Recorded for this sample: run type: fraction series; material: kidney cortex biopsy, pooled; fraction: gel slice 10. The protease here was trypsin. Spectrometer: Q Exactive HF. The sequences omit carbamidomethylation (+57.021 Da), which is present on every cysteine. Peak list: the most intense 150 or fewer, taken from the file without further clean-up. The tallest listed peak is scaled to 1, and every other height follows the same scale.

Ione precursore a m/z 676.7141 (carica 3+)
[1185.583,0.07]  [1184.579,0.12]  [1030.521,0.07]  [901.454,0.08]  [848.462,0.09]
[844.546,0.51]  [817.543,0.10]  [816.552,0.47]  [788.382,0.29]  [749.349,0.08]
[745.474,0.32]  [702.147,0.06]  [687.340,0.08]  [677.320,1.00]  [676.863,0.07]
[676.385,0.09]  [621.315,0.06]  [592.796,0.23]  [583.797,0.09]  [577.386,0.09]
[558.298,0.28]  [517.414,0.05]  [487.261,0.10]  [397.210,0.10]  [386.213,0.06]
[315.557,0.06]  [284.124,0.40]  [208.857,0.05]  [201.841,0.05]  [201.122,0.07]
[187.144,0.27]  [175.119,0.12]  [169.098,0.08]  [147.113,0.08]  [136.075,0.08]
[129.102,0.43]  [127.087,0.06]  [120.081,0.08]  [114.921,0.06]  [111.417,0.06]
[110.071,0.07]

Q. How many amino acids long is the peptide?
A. 19 residues long.

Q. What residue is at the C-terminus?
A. Arginine, written R.

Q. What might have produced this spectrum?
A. LPRPLPAVPGELTEATPNR, probability 0.99

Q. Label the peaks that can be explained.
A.
169.10 → PA internal
175.12 → y1
284.12 → PGE internal
386.21 → y3
397.21 → PGEL internal
487.26 → y4
558.30 → y5
577.39 → b5
583.80 → y11-H2O++
592.80 → y11++
687.34 → y6
745.47 → b7
788.38 → y7
844.55 → b8
901.45 → y8
1030.52 → y9
1184.58 → y11
1185.58 → y11 M+1

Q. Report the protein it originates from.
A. Alpha-N-acetylglucosaminidase (NAGLU, P54802), residues 110 to 128.

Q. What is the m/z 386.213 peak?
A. The ion observed at m/z 386.213 is y3. It represents the last 3 residues (PNR), charge 1+.

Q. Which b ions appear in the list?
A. b5, b7 and b8.